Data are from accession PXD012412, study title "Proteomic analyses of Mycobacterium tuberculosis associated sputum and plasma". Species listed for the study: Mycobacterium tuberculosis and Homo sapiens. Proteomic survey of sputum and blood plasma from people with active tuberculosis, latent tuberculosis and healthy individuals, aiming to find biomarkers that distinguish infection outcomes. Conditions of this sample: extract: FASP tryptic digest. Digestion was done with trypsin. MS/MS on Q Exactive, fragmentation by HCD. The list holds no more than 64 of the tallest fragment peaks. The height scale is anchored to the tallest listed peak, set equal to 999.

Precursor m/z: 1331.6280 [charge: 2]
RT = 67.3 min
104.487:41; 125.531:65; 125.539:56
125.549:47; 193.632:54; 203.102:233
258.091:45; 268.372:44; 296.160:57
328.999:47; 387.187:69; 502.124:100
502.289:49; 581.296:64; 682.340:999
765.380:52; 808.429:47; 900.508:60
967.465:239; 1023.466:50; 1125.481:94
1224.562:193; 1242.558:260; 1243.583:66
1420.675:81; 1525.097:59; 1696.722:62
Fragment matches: 203.102 y2, 387.187 y4, 682.340 y7, 967.465 y10, 1420.675 y14, 765.380 y8-H2O, 1224.562 b11-H2O, 258.091 int. PC(+57.02), 296.160 int. TPP
Peptide call: HYTNPSQDVTVPC(+57.02)PVPSTPPTPSPS 60%; other 40%